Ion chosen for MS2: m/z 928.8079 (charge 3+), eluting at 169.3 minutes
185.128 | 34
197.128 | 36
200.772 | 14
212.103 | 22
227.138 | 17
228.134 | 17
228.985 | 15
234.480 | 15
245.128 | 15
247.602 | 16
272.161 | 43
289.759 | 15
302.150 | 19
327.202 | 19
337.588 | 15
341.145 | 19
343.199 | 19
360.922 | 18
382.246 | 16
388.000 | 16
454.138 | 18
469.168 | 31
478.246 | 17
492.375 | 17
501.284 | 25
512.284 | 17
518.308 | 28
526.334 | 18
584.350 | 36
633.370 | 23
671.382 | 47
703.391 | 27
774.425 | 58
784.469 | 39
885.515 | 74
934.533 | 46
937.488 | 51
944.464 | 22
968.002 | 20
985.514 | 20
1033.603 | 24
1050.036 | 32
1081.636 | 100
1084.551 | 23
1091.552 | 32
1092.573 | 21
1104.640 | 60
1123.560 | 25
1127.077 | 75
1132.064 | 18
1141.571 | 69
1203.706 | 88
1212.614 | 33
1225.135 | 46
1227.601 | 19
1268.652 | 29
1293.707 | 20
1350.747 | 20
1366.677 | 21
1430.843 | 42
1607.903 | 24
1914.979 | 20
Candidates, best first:
1. LASPVAM[+15.9949]EPVRELYAGFYANAPFVR - 0.99
Modified residues: oxidation on M7
Monoisotopic mass: 2783.4105 Da
Error: -3.1 ppm
Share of listed intensity explained: 27%
Backbone bonds with an ion: 12 of 24
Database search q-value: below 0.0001
Protein match: N-acetyl-gamma-glutamyl-phosphate reductase (argC, Q8KDE3)
Protein positions: 254-278
Observed mass: 2783.402 Da
Stretches of unproven order: L1-A2, P4-A6, P9-Y14, N20-A21, P22-R25
Assigned peaks:
y4 518.308
y6 703.391
y7 774.425
y8 937.488
y9 1084.551
y10 1141.571
y11 1212.614
y17^2 985.514
y18^2 1050.036
y19^2 1123.560
b2 185.128
b3 272.161
y4-NH3 501.284
y19-CH4SO^2 1091.552
Looks chimeric with: IVGGVGAVVAVSTLYPVVR, 2+, precursor 928.55. Ions: b4 327.202, y5 633.370, y8 934.533, y9 1033.603, y10 1104.640, y11 1203.706, y14 1430.843

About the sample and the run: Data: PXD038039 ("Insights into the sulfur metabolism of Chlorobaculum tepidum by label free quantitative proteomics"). The biological source of the sample is Chlorobaculum tepidum TLS. Protease: trypsin. Fragment ions were generated by HCD.